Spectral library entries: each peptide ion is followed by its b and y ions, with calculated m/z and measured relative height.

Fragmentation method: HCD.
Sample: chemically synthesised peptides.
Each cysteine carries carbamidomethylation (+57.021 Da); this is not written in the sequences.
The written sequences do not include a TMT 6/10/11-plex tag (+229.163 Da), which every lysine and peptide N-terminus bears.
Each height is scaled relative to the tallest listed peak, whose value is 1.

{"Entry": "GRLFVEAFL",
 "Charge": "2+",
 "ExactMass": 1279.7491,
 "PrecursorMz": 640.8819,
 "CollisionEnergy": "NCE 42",
 "mass_to_charge": [132.102, 279.170, 352.226, 401.760, 443.293, 466.282, 501.800, 556.377, 575.335, 703.445, 802.514, 931.556, 1002.593],
 "ab": [0.15, 0.28, 0.13, 0.17, 0.09, 1.00, 0.20, 0.04, 0.07, 0.06, 0.08, 0.36, 0.08],
 "assignment": ["y1+", "y2+", "b4++", "b5++", "b2+", "b6++", "b7++", "b3+", "b8++", "b4+", "b5+", "b6+", "b7+"]}

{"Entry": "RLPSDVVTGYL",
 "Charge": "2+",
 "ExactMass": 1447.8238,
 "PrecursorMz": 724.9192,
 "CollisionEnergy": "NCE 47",
 "mass_to_charge": [132.102, 295.165, 386.271, 399.737, 449.271, 498.806, 499.355, 683.440, 798.467, 897.536],
 "ab": [0.02, 0.03, 0.10, 1.00, 0.07, 0.02, 0.01, 0.01, 0.25, 0.03],
 "assignment": ["y1+", "y2+", "b1+", "b5++", "b6++", "b7++", "b2+", "b4+", "b5+", "b6+"]}

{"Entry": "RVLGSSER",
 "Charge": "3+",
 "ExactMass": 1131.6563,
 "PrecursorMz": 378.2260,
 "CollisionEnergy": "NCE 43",
 "mass_to_charge": [175.119, 193.639, 243.174, 299.716, 304.162, 328.226, 371.742, 386.271, 391.194, 478.226, 535.247, 648.331, 747.400],
 "ab": [1.00, 0.24, 0.02, 0.01, 0.06, 0.04, 0.02, 0.07, 0.11, 0.08, 0.26, 0.09, 0.05],
 "assignment": ["y1+", "b1++", "b2++", "b3++", "y2+", "b4++", "b5++", "b1+", "y3+", "y4+", "y5+", "y6+", "y7+"]}

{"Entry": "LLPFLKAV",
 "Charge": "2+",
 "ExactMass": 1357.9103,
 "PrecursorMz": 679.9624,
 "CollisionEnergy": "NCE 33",
 "mass_to_charge": [343.254, 452.297, 456.338, 508.839, 546.381, 553.391, 585.904, 621.423, 659.465, 700.460, 806.534, 813.544, 903.586, 1016.671],
 "ab": [0.61, 0.06, 1.00, 0.05, 0.10, 0.02, 0.27, 0.29, 0.06, 0.06, 0.04, 0.05, 0.97, 0.26],
 "assignment": ["b1+", "y6++", "b2+", "y7++", "y3+", "b3+", "b6++", "b7++", "y4+", "b4+", "y5+", "b5+", "y6+", "y7+"]}

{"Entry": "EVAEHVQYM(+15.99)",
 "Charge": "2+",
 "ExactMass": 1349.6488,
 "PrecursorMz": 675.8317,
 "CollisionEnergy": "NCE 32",
 "mass_to_charge": [166.053, 329.117, 359.213, 398.214, 447.748, 457.175, 458.281, 511.777, 529.318, 556.244, 593.309, 658.361, 693.302, 795.420, 894.488, 1022.547],
 "ab": [0.15, 0.21, 0.04, 1.00, 0.41, 0.05, 0.06, 0.79, 0.11, 0.02, 0.15, 0.76, 0.02, 0.65, 0.28, 0.11],
 "assignment": ["y1+", "y2+", "b1+", "b5++", "b6++", "y3+", "b2+", "b7++", "b3+", "y4+", "b8++", "b4+", "y5+", "b5+", "b6+", "b7+"]}

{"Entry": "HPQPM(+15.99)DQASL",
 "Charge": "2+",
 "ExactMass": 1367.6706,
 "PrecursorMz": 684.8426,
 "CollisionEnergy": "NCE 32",
 "mass_to_charge": [132.102, 219.134, 290.171, 367.229, 418.230, 418.718, 464.282, 476.231, 540.261, 575.779, 592.340, 619.295, 777.345, 836.429, 951.456, 1002.456, 1079.514, 1150.551],
 "ab": [0.03, 0.08, 0.02, 0.60, 0.02, 0.15, 0.04, 0.32, 0.69, 0.52, 1.00, 0.12, 0.21, 0.08, 0.12, 0.04, 0.03, 0.04],
 "assignment": ["y1+", "y2+", "y3+", "b1+", "y4+", "b5++", "b2+", "b6++", "b7++", "b8++", "b3+", "b9++", "y7+", "b5+", "b6+", "y9+", "b7+", "b8+"]}

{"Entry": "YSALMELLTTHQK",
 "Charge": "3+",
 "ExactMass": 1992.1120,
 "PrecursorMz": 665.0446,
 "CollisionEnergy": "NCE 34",
 "mass_to_charge": [321.200, 371.724, 376.276, 422.248, 478.790, 504.334, 535.332, 551.303, 641.393, 664.387, 665.374, 742.441, 795.427, 809.429, 843.489, 924.470, 956.573, 1037.554, 1150.638],
 "ab": [0.09, 0.04, 0.08, 0.05, 0.02, 0.12, 0.02, 0.01, 0.09, 0.06, 1.00, 0.05, 0.03, 0.02, 0.05, 0.08, 0.01, 0.04, 0.02],
 "assignment": ["y3++", "y4++", "y1+", "y5++", "y6++", "y2+", "y7++", "b3+", "y3+", "b4+", "y9++", "y4+", "b5+", "b12++", "y5+", "b6+", "y6+", "b7+", "b8+"]}

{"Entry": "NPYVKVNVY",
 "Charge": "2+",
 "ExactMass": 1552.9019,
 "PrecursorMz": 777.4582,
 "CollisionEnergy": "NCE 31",
 "mass_to_charge": [344.213, 441.266, 530.831, 580.366, 604.329, 605.855, 637.387, 686.921, 703.398, 851.519, 950.587, 1060.656, 1113.651, 1159.724, 1210.703],
 "ab": [0.89, 0.03, 0.28, 0.37, 0.14, 0.06, 0.95, 0.77, 0.20, 0.26, 0.16, 0.05, 0.06, 0.04, 1.00],
 "assignment": ["b1+", "b2+", "b5++", "b6++", "b3+", "y8++", "b7++", "b8++", "b4+", "y5+", "y6+", "b5+", "y7+", "b6+", "y8+"]}

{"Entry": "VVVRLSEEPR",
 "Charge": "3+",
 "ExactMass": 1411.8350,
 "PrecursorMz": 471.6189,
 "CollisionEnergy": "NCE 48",
 "mass_to_charge": [175.119, 272.172, 329.239, 342.242, 398.784, 401.214, 428.307, 442.300, 506.821, 527.375, 530.257, 542.809, 571.343, 617.289, 730.373, 985.543],
 "ab": [0.75, 1.00, 0.61, 0.12, 0.02, 0.08, 0.68, 0.07, 0.08, 0.13, 0.05, 0.02, 0.01, 0.14, 0.07, 0.01],
 "assignment": ["y1+", "y2+", "b1+", "b4++", "b5++", "y3+", "b2+", "b6++", "b7++", "b3+", "y4+", "y9++", "b8++", "y5+", "y6+", "y8+"]}